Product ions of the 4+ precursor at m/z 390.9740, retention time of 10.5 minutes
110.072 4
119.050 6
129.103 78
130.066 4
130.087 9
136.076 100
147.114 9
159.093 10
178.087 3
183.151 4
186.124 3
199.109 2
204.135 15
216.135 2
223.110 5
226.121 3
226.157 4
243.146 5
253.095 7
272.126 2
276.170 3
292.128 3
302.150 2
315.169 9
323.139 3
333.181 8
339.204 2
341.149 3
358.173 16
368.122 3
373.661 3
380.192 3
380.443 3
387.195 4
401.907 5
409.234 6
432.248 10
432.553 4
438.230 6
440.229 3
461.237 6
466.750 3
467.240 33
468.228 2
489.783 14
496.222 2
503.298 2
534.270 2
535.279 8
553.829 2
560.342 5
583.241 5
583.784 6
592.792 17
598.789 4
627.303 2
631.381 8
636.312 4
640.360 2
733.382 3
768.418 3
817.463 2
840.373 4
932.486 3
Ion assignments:
129.103  y1-H2O
358.173  b3
489.783  y8++
159.093  imm W
147.114  y1
130.087  y1-NH3
243.146  b2
401.907  y10+++
110.072  imm H
341.149  b3-NH3
768.418  y6
226.121  b2-NH3
640.360  y5
553.829  y9++
503.298  y4
Candidates, best first:
* NKDPKPLQHWAVK [confident, 99%]
Calculated monoisotopic mass: 1559.8572 Da; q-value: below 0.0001; Source protein: Dihydropteroate synthase, DHPS (DEACI_1300, A0A8S0XC08); Neutral mass: 1559.867 Da
Probably co-isolated: YSKDHDWAKVEGK/4 at m/z 391.45, with y2 204.135, y3 333.181, y4 432.248, y5 560.342, y6 631.381, y7 817.463, y8 932.486

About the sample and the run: The sample was sourced from Acididesulfobacillus acetoxydans. Conditions of this sample: strain: DSM 29876; material: cells; medium: anoxic basal medium with glycerol and yeast extract; time: mid-exponential phase; treatment: nitrate as electron acceptor (20 mM nitrate). The peptides come from proteins digested with trypsin. Fragmentation: HCD; instrument: Orbitrap Exploris 480.